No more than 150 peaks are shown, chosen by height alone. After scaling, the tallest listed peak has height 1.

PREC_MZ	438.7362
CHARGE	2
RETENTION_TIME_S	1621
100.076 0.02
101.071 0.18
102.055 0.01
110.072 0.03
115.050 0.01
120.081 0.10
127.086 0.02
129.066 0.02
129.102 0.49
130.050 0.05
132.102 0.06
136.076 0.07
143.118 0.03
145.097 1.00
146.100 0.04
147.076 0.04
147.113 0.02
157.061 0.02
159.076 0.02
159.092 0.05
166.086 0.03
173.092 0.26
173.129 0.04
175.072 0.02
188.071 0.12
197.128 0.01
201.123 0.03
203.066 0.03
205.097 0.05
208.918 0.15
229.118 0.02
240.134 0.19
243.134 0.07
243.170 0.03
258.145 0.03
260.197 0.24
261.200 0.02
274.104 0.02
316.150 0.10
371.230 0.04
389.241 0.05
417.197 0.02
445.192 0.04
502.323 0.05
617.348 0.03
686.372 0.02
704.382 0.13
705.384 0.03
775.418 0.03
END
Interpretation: TASDLEKL
Estimated confidence: 0.99
Other possibilities: none in contention
Calculated mass: 875.4600 Da
Precursor error: -2.5 ppm
Explained intensity: 62%
Backbone bonds with an ion: 7 of 7
Observed mass: 875.458 Da
Matched peaks: 102.055 Imm-E, 132.102 y1, 145.097 a2, 146.100 a2 isotope, 159.076 int AS, 173.092 b2, 175.072 int SD-CO, 201.123 int DL-CO, 203.066 int SD, 229.118 int DL, 240.134 int EK-H2O, 243.134 int LE, 243.170 y2-NH3, 258.145 int EK, 260.197 y2, 261.200 y2 isotope, 274.104 int ASD, 316.150 int SDL, 371.230 y3-H2O, 389.241 y3, 445.192 int SDLE, 502.323 y4, 617.348 y5, 686.372 y6-H2O, 704.382 y6, 705.384 y6 isotope, 775.418 y7

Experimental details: The biological material was derived from Macrostomum lignano. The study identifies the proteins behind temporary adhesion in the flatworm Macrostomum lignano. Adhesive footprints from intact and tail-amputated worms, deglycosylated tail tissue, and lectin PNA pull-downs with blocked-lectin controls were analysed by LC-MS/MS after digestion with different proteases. Sample details: strain: DV1; material: adhesive footprints. Proteolysis: chymotrypsin. Measured on Q Exactive (HCD).